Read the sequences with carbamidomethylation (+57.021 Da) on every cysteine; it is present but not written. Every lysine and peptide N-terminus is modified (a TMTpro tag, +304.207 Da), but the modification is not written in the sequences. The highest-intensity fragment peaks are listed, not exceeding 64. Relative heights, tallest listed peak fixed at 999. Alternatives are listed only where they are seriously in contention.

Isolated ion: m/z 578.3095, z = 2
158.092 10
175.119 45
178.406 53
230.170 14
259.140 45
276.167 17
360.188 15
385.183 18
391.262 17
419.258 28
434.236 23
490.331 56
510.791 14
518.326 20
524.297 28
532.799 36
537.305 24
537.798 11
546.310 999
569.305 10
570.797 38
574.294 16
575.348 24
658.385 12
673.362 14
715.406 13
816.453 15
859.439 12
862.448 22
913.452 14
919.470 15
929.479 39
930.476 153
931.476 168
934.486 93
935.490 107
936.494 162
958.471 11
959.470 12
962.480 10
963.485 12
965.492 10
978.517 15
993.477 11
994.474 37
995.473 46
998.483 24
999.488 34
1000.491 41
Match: NVGM(ox)GTTR
Confidence in the match: 90%
Calculated mass: 1154.6038 Da
Precursor error: +0.5 ppm
Share of listed intensity explained: 53%
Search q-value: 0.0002
Protein match: CLIP-associating protein 1 (CLASP1, Q7Z460)
Location: 269-276
Taxon: Homo sapiens
Residues the ladder does not order: G5-T6
Matched peaks: 175.119 y1 +R, 276.167 y2 +T, 434.236 y4 +GT, 419.258 b1 +N, 518.326 b2 +V, 575.348 b3 +G, 158.092 y1-NH3, 259.140 y2-NH3, 360.188 y3-NH3, 574.294 y6-CH4SO, 673.362 y7-CH4SO, 658.385 b4-CH4SO, 715.406 b5-CH4SO, 816.453 b6-CH4SO, 862.448 b6-H2O, 963.485 b7-H2O, 391.262 a1, 490.331 a2, 546.310 parent-CH4SO++, 569.305 parent-H2O++

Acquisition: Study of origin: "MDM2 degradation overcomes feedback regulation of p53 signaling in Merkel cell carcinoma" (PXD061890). The biological material was derived from Homo sapiens. enzyme=trypsin. The mass spectrometer used was Orbitrap Fusion Lumos, with HCD as the fragmentation method.